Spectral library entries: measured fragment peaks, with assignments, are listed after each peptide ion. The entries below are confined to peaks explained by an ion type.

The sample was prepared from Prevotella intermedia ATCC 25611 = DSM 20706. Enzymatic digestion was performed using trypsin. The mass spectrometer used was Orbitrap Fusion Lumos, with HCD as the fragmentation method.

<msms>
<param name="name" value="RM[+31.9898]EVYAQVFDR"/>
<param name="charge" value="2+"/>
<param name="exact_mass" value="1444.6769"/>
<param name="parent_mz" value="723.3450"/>
<masses>120.080 136.075 175.119 273.119 420.188 449.182 505.244 714.833 910.406 997.510 1009.474 1126.549 1271.571 1289.581</masses>
<heights>17.5 36.0 60.1 6.7 8.3 7.9 15.5 100.0 18.9 6.4 7.9 8.0 47.6 13.7</heights>
<annotation>"Imm-F" "Imm-Y" "y(1)" "y(2)-NH3" "y(3)-NH3" "b(3)" "b(8)^2" "parent-NH3^2" "b(7)" "y(8)" "b(8)" "y(9)" "b(10)" "y(10)"</annotation>
</msms>
Assignment confidence: very likely

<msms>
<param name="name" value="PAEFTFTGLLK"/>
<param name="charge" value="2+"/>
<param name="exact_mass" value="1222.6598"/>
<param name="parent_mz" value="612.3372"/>
<masses>86.096 120.081 129.102 130.086 141.102 147.113 169.097 201.086 249.123 260.197 270.145 277.117 298.140 373.282 417.214 419.229 430.303 445.209 528.247 531.351 546.260 603.331 678.419 761.458 779.467 833.383 851.396 908.526 926.536 936.485 946.474 964.482 1037.569 1055.578 1108.601 1126.616</masses>
<heights>14.6 11.2 15.0 10.1 83.7 20.7 100.0 6.4 4.6 17.6 5.9 3.9 72.1 5.5 10.0 4.9 17.4 18.1 7.4 23.1 3.5 8.3 36.6 3.7 53.8 5.1 7.8 5.9 70.0 8.6 5.4 4.2 14.6 94.3 5.0 93.6</heights>
<annotation>"Imm-L/I" "Imm-F" "y(1)-H2O" "y(1)-NH3" "a(2)" "y(1)" "b(2)" "int(AE)" "int(FT)" "y(2)" "a(3)" "int(EF)" "b(3)" "y(3)" "a(4)" "int(FTGL)" "y(4)" "b(4)" "b(5)-H2O" "y(5)" "b(5)" "parent-H2O^2" "y(6)" "y(7)-H2O" "y(7)" "b(8)-H2O" "b(8)" "y(8)-H2O" "y(8)" "a(9)" "b(9)-H2O" "b(9)" "y(9)-H2O" "y(9)" "y(10)-H2O" "y(10)"</annotation>
</msms>
Assignment confidence: near certain